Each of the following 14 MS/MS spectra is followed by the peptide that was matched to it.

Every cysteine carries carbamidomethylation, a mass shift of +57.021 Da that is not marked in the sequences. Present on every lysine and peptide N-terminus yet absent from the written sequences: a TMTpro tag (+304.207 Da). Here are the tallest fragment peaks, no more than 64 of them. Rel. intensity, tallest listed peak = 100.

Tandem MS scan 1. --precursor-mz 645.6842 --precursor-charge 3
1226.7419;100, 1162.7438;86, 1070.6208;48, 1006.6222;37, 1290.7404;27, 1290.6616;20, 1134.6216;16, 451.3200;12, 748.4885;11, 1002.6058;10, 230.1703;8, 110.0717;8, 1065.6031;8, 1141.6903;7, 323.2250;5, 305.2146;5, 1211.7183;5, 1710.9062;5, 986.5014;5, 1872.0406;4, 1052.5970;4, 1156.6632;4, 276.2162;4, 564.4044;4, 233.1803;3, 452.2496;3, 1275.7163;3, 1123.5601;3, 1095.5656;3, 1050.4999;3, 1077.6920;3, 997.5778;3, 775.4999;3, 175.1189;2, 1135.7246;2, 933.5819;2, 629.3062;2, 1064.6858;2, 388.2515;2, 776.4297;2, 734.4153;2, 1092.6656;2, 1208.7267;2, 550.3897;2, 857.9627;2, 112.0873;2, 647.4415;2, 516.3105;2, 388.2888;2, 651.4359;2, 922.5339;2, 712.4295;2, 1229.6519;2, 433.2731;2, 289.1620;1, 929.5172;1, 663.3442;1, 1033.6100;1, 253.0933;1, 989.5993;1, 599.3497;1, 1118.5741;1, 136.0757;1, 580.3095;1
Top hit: QM[Oxidation]FAHDHPTVK (strong, 90%)
Precursor mass error: -1.1 ppm | Cleavages seen: 7 of 10 | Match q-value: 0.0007
Assignments:
451.3200 y1
550.3897 y2
651.4359 y3
748.4885 y4
433.2731 b1
580.3095 b2
1050.4999 b6
516.3105 b2-CH4SO
734.4153 b4-CH4SO
986.5014 b6-CH4SO
1123.5601 b7-CH4SO
110.0717 imm(H)
305.2146 intact tag

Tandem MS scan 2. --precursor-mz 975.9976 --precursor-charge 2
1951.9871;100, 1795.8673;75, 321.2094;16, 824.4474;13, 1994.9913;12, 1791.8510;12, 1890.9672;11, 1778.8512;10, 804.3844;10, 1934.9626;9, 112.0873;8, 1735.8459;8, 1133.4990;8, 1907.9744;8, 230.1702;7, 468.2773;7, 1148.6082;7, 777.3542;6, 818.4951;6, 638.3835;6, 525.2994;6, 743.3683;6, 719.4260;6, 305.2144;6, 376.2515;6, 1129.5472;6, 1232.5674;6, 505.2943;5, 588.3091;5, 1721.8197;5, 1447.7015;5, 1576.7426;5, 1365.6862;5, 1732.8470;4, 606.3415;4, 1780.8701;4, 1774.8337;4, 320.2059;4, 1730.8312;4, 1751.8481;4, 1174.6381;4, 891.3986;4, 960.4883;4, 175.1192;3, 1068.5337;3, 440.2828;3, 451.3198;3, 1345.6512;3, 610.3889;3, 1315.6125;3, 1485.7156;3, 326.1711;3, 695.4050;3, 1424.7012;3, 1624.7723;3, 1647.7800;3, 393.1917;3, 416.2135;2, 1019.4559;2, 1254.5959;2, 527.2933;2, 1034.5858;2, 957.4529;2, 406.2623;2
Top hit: AETLVNQNPASEMSR (strong, 90%)
Precursor mass error: +0.3 ppm | Cleavages seen: 10 of 14 | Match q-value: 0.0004
Assignments:
175.1192 y1
393.1917 y3
777.3542 y7
891.3986 y8
1019.4559 y9
1133.4990 y10
1232.5674 y11
1345.6512 y12
376.2515 b1
505.2943 b2
606.3415 b3
719.4260 b4
818.4951 b5
1174.6381 b8
112.0873 imm(R-NH3)
305.2144 intact tag

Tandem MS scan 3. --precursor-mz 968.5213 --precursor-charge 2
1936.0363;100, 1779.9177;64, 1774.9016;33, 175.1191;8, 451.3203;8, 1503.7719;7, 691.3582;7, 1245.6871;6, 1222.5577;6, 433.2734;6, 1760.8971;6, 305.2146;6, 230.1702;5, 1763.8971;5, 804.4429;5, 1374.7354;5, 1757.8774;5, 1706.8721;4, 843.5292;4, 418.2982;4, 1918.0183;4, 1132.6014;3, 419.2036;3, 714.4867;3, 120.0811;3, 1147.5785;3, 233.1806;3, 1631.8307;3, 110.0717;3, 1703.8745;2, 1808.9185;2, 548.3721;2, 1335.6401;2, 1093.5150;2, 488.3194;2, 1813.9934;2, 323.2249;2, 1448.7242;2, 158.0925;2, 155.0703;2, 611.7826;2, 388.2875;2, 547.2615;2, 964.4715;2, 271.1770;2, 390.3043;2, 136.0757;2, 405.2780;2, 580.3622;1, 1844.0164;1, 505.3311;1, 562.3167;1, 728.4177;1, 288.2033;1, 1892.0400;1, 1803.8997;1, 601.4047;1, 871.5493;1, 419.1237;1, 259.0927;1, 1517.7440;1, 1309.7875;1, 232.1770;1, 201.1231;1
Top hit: QEELCEELLSIIR (very strong, 99%)
Precursor mass error: -1.4 ppm | Cleavages seen: 11 of 12 | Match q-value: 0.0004
Assignments:
175.1191 y1
288.2033 y2
488.3194 y4
601.4047 y5
714.4867 y6
843.5292 y7
1132.6014 y9
1245.6871 y10
1374.7354 y11
1503.7719 y12
433.2734 b1
562.3167 b2
691.3582 b3
804.4429 b4
964.4715 b5
1093.5150 b6
1222.5577 b7
1335.6401 b8
1448.7242 b9
158.0925 y1-NH3
271.1770 y2-NH3
1517.7440 b10-H2O
405.2780 a1
1936.0363 precursor
419.1237 int. CEE
305.2146 intact tag

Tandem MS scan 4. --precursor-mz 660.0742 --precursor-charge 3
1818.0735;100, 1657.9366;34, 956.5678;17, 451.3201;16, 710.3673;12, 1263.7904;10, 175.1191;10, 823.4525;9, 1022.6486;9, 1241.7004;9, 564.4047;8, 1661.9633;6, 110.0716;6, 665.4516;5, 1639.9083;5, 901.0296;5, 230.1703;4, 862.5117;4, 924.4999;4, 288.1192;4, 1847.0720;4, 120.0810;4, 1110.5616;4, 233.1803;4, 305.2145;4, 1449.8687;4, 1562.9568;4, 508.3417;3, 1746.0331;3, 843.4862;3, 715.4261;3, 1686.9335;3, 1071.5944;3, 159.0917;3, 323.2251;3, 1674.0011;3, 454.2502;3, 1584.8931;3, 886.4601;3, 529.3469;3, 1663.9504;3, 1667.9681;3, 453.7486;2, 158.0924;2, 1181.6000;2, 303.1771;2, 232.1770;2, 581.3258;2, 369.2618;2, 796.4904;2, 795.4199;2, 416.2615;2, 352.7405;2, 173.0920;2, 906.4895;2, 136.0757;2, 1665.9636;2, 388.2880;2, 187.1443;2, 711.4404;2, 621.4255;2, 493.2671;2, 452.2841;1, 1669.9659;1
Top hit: KGLDLQWLLGAR (very strong, 99%)
Precursor mass error: -0.7 ppm | Cleavages seen: 9 of 11 | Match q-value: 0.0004
Assignments:
175.1191 y1
303.1771 y3
416.2615 y4
529.3469 y5
715.4261 y6
843.4862 y7
956.5678 y8
1071.5944 y9
1241.7004 y11
369.2618 b1 2+
1022.6486 b4
1263.7904 b6
1449.8687 b7
1562.9568 b8
158.0924 y1-NH3
159.0917 imm(W)
305.2145 intact tag

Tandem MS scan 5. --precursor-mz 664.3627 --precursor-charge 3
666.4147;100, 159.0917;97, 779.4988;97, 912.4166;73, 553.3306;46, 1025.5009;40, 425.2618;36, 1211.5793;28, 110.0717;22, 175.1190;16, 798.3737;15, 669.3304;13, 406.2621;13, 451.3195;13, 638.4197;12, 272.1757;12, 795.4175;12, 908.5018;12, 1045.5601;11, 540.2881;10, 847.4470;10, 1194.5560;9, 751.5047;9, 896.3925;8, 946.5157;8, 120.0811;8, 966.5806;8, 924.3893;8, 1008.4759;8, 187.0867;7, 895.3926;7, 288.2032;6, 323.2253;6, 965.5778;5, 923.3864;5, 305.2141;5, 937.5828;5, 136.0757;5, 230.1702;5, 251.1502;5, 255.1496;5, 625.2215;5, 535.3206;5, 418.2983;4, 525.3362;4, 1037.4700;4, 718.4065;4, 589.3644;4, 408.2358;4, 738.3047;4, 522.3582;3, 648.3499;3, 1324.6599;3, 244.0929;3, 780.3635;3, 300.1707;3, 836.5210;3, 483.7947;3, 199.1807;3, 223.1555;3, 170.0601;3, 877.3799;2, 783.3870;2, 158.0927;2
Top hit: TFLIWINEEDHIR as its M+1 isotope (strong, 90%)
Cleavages seen: 12 of 12
Assignments:
175.1190 y1
288.2032 y2
425.2618 y3
540.2881 y4
669.3304 y5
798.3737 y6
912.4166 y7
1025.5009 y8
1211.5793 y9
1324.6599 y10
406.2621 b1
553.3306 b2
666.4147 b3
779.4988 b4
965.5778 b5
158.0927 y1-NH3
408.2358 y3-NH3
780.3635 y6-H2O
895.3926 y7-NH3
1008.4759 y8-NH3
1194.5560 y9-NH3
535.3206 b2-H2O
525.3362 a2
638.4197 a3
751.5047 a4
937.5828 a5
223.1555 int. HI-CO
244.0929 int. NE
251.1502 int. HI
272.1757 int. IW-CO
300.1707 int. IW
110.0717 imm(H)
120.0811 imm(F)
159.0917 imm(W)
305.2141 intact tag
896.3925 y7-NH3 13C
966.5806 b5 13C

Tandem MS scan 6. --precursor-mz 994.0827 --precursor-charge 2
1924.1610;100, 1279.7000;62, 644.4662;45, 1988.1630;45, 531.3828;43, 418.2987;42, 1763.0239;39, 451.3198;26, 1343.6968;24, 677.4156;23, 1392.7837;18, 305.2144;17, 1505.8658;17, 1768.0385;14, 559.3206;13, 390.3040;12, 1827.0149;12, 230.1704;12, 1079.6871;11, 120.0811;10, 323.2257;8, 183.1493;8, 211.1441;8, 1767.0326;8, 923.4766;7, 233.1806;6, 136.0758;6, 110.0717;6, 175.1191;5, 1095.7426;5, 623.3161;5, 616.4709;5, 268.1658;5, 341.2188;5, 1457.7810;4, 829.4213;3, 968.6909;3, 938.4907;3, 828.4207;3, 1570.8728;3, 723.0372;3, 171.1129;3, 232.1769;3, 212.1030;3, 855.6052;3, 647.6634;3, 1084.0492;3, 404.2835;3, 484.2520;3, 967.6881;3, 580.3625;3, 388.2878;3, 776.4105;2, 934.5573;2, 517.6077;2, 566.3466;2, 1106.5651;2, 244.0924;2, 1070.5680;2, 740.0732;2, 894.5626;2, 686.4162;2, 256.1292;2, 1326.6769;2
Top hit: LLLPLLQGPDM[Oxidation]TLSR (very strong, 99%)
Precursor mass error: +0.0 ppm | Cleavages seen: 7 of 14 | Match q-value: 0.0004
Assignments:
175.1191 y1
623.3161 y5
1343.6968 y12
418.2987 b1
531.3828 b2
644.4662 b3
967.6881 b6
1095.7426 b7
559.3206 y5-CH4SO
828.4207 y8-CH4SO
1279.7000 y12-CH4SO
1326.6769 y12-NH3
1392.7837 y13-CH4SO
1505.8658 y14-CH4SO
390.3040 a1
616.4709 a3
305.2144 intact tag

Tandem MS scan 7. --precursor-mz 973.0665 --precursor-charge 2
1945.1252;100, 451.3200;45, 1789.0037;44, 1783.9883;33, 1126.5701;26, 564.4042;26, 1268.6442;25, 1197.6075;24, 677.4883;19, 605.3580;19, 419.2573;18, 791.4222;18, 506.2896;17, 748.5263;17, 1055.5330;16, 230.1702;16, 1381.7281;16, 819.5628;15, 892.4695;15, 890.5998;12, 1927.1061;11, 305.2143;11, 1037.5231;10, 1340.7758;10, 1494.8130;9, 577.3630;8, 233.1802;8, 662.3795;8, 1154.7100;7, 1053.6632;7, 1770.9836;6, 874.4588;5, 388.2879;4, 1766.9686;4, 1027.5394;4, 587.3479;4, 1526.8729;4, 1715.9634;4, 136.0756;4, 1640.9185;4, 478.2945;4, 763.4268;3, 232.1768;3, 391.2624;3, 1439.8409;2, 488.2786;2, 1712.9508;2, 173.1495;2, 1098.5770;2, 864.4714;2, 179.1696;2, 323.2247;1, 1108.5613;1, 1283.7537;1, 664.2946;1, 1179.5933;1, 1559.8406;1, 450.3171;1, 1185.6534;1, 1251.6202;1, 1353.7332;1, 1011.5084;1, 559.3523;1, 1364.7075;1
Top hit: NSVGETYAAALLK (very strong, 99%)
Precursor mass error: +0.4 ppm | Cleavages seen: 12 of 12 | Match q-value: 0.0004
Assignments:
451.3200 y1
564.4042 y2
677.4883 y3
748.5263 y4
819.5628 y5
890.5998 y6
1053.6632 y7
1154.7100 y8
1283.7537 y9
1340.7758 y10
1439.8409 y11
1526.8729 y12
419.2573 b1
506.2896 b2
605.3580 b3
662.3795 b4
791.4222 b5
892.4695 b6
1055.5330 b7
1126.5701 b8
1197.6075 b9
1268.6442 b10
1381.7281 b11
1494.8130 b12
488.2786 b2-H2O
587.3479 b3-H2O
874.4588 b6-H2O
1037.5231 b7-H2O
1108.5613 b8-H2O
1179.5933 b9-H2O
1251.6202 b10-NH3
1364.7075 b11-NH3
391.2624 a1
478.2945 a2
577.3630 a3
763.4268 a5
864.4714 a6
1027.5394 a7
1098.5770 a8
1353.7332 a11
1945.1252 precursor
136.0756 imm(Y)
305.2143 intact tag

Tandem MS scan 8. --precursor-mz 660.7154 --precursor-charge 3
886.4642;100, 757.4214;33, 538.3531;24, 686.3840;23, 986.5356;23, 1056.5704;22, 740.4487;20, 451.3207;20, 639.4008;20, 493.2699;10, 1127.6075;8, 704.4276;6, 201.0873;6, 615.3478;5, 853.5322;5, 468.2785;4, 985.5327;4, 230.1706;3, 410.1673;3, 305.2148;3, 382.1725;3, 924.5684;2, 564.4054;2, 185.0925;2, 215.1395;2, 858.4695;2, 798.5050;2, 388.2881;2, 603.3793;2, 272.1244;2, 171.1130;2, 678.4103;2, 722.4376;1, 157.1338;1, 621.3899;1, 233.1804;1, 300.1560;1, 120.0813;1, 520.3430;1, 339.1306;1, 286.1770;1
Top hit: YFAAEVAALTTSK (very strong, 99%)
Precursor mass error: +1.0 ppm | Cleavages seen: 12 of 12 | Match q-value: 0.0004
Assignments:
451.3207 y1
538.3531 y2
639.4008 y3
740.4487 y4
853.5322 y5
924.5684 y6
468.2785 b1
615.3478 b2
686.3840 b3
757.4214 b4
886.4642 b5
985.5327 b6
1056.5704 b7
1127.6075 b8
520.3430 y2-H2O
621.3899 y3-H2O
722.4376 y4-H2O
858.4695 a5
171.1130 int. VA
201.0873 int. AE
215.1395 int. LT
272.1244 int. AAE
286.1770 int. ALT
300.1560 int. AEV
120.0813 imm(F)
305.2148 intact tag

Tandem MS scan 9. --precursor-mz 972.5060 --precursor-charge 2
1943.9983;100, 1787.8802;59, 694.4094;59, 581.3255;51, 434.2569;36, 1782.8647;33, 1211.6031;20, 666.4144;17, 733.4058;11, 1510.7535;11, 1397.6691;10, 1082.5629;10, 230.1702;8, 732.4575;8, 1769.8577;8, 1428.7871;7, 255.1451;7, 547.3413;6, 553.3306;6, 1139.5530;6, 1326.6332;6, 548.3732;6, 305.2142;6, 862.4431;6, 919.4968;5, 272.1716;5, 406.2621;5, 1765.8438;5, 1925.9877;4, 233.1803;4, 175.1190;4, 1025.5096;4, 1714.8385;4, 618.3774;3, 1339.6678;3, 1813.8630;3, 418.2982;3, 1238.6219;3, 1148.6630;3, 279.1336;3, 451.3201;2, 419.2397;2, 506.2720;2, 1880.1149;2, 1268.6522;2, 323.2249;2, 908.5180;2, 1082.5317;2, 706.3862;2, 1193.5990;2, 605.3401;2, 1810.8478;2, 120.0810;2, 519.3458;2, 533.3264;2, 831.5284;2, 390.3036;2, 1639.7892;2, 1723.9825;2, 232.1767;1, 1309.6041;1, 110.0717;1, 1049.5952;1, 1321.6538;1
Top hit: EIADEYGGVTVSFPR (very strong, 99%)
Precursor mass error: +0.7 ppm | Cleavages seen: 14 of 14 | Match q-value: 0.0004
Assignments:
175.1190 y1
272.1716 y2
419.2397 y3
506.2720 y4
605.3401 y5
706.3862 y6
919.4968 y9
1082.5629 y10
1211.6031 y11
1326.6332 y12
1397.6691 y13
1510.7535 y14
434.2569 b1
547.3413 b2
618.3774 b3
733.4058 b4
862.4431 b5
1025.5096 b6
1082.5317 b7
1139.5530 b8
1238.6219 b9
1339.6678 b10
255.1451 y2-NH3
1193.5990 y11-H2O
1309.6041 y12-NH3
1321.6538 b10-H2O
406.2621 a1
519.3458 a2
1943.9983 precursor
120.0810 imm(F)
305.2142 intact tag

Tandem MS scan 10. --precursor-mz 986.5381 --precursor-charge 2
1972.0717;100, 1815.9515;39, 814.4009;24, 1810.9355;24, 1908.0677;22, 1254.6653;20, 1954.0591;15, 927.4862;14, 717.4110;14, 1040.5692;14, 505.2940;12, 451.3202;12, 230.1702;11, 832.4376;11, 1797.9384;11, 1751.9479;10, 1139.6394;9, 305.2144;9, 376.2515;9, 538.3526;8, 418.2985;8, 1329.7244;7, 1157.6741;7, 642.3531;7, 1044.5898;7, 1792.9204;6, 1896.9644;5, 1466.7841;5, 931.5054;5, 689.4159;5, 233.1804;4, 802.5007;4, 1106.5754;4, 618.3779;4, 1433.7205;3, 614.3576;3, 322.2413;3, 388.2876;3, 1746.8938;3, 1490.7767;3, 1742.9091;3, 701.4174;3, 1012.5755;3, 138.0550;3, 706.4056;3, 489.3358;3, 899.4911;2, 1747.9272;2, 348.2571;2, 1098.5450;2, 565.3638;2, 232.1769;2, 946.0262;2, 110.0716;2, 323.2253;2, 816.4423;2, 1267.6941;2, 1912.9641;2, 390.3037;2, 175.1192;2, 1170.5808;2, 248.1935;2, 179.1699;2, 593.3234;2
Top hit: IAEAISNM[Oxidation]QENK (strong, 90%)
Precursor mass error: +1.2 ppm | Cleavages seen: 7 of 11 | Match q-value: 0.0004
Assignments:
451.3202 y1
565.3638 y2
1170.5808 y7
418.2985 b1
489.3358 b2
618.3779 b3
689.4159 b4
802.5007 b5
1106.5754 y7-CH4SO
1490.7767 y11-CH4SO
390.3037 a1
1972.0717 precursor
305.2144 intact tag

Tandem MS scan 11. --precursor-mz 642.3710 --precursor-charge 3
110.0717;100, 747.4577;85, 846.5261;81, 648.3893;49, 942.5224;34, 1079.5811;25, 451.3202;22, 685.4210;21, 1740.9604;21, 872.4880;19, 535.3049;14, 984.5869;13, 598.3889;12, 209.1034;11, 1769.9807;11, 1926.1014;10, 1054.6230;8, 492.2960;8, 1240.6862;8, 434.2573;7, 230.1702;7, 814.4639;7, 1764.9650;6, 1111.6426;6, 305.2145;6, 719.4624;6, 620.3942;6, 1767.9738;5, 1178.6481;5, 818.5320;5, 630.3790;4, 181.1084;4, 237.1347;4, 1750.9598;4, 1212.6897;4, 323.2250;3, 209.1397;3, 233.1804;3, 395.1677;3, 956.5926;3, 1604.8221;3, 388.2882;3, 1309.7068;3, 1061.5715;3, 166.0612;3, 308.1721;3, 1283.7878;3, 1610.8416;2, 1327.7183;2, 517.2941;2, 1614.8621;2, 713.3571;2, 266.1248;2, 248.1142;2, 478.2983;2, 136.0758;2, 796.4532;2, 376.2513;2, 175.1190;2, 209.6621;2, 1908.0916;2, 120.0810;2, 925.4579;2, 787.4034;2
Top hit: ETLVVHAGESFK (very strong, 99%)
Precursor mass error: -0.2 ppm | Cleavages seen: 11 of 11 | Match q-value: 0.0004
Assignments:
451.3202 y1
598.3889 y2
685.4210 y3
814.4639 y4
942.5224 y6
1079.5811 y7
1178.6481 y8
434.2573 b1
535.3049 b2
648.3893 b3
747.4577 b4
846.5261 b5
492.2960 b6 2+
1054.6230 b7
1111.6426 b8
1240.6862 b9
1327.7183 b10
796.4532 y4-H2O
1061.5715 y7-H2O
517.2941 b2-H2O
630.3790 b3-H2O
1309.7068 b10-H2O
620.3942 a3
719.4624 a4
818.5320 a5
1212.6897 a9
181.1084 int. HA-CO
209.1034 int. HA
209.1397 int. VH-CO
237.1347 int. VH
266.1248 int. HAG
308.1721 int. VHA
395.1677 int. HAGE
110.0717 imm(H)
120.0810 imm(F)
305.2145 intact tag

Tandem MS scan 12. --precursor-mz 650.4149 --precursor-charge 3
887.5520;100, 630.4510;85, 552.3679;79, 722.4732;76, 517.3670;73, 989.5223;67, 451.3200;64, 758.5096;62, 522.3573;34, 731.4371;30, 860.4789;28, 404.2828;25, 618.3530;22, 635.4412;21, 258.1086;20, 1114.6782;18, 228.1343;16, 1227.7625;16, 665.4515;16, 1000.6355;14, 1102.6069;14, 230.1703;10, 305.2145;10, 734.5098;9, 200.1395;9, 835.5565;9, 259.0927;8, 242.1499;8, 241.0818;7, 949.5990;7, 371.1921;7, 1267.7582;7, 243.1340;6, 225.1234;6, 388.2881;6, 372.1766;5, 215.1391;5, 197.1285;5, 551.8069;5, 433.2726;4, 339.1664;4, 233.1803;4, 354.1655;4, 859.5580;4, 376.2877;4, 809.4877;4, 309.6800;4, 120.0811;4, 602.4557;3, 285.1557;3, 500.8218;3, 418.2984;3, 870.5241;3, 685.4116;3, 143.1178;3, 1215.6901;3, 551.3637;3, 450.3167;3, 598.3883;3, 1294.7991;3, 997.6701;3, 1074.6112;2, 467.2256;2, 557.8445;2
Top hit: VIIQELNIGITK (very strong, 99%)
Precursor mass error: +0.6 ppm | Cleavages seen: 11 of 11 | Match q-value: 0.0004
Assignments:
451.3200 y1
552.3679 y2
665.4515 y3
722.4732 y4
835.5565 y5
949.5990 y6
404.2828 b1
517.3670 b2
630.4510 b3
758.5096 b4
887.5520 b5
1000.6355 b6
1114.6782 b7
1227.7625 b8
870.5241 b5-NH3
1267.7582 b9-NH3
376.2877 a1
602.4557 a3
859.5580 a5
197.1285 int. IT-H2O
200.1395 int. LN-CO
215.1391 int. IT
225.1234 int. EL-H2O
228.1343 int. LN
242.1499 int. IQ
243.1340 int. EL
258.1086 int. QE
285.1557 int. NIG
371.1921 int. IQE
305.2145 intact tag

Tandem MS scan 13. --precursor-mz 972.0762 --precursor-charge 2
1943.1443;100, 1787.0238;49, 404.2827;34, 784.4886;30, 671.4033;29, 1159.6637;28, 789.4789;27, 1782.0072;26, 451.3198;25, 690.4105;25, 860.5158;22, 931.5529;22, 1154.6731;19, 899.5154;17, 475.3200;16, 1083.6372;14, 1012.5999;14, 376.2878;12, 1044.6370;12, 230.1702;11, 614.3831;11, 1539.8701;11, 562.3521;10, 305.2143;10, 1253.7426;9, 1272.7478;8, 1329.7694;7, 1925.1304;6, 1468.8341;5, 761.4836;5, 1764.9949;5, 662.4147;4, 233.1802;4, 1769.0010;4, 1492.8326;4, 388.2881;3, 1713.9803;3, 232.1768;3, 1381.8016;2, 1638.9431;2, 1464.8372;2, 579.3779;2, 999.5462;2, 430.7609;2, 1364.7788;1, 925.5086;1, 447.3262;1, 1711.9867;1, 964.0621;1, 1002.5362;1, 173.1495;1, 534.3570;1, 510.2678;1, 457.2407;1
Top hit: VASQVAALDLGYK (very strong, 99%)
Precursor mass error: -0.3 ppm | Cleavages seen: 12 of 12 | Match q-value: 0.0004
Assignments:
451.3198 y1
614.3831 y2
671.4033 y3
784.4886 y4
899.5154 y5
1012.5999 y6
1083.6372 y7
1154.6731 y8
1253.7426 y9
1381.8016 y10
1468.8341 y11
1539.8701 y12
404.2827 b1
475.3200 b2
562.3521 b3
690.4105 b4
789.4789 b5
860.5158 b6
931.5529 b7
1044.6370 b8
1159.6637 b9
1272.7478 b10
1329.7694 b11
1492.8326 b12
1364.7788 y10-NH3
376.2878 a1
447.3262 a2
534.3570 a3
662.4147 a4
761.4836 a5
1464.8372 a12
1943.1443 precursor
305.2143 intact tag

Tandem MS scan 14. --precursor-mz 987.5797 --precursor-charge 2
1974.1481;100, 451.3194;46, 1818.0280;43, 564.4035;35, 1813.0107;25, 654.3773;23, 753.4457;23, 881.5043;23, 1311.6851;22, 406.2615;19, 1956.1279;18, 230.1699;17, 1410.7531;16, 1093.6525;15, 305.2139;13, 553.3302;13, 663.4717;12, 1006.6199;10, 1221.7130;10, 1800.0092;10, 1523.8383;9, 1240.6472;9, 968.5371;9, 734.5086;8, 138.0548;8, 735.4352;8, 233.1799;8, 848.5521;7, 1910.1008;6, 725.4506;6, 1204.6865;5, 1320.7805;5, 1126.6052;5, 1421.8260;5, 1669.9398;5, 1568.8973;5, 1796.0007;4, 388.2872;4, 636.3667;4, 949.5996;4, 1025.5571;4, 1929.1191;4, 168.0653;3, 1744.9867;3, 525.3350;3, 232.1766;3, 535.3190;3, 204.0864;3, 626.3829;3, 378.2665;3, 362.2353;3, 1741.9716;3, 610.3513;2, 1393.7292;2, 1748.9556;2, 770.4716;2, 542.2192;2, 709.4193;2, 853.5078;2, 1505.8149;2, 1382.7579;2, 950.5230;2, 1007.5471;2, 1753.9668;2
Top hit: TFTVQSGTNAVLK (very strong, 99%)
Precursor mass error: +0.3 ppm | Cleavages seen: 12 of 12 | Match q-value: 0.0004
Assignments:
451.3194 y1
564.4035 y2
663.4717 y3
734.5086 y4
848.5521 y5
949.5996 y6
1006.6199 y7
1093.6525 y8
1221.7130 y9
1320.7805 y10
1421.8260 y11
1568.8973 y12
406.2615 b1
553.3302 b2
654.3773 b3
753.4457 b4
881.5043 b5
968.5371 b6
1025.5571 b7
1126.6052 b8
1240.6472 b9
1311.6851 b10
1410.7531 b11
1523.8383 b12
1204.6865 y9-NH3
535.3190 b2-H2O
636.3667 b3-H2O
735.4352 b4-H2O
950.5230 b6-H2O
1007.5471 b7-H2O
1393.7292 b11-NH3
1505.8149 b12-H2O
378.2665 a1
525.3350 a2
626.3829 a3
725.4506 a4
853.5078 a5
1382.7579 a11
1974.1481 precursor
305.2139 intact tag

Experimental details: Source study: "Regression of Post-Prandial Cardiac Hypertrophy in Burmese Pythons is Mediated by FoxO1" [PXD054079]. This one is from Python bivittatus. Digestion was done with trypsin. The spectra were recorded on Q Exactive HF-X. The software merged each recognised isotope cluster into one peak at charge 1.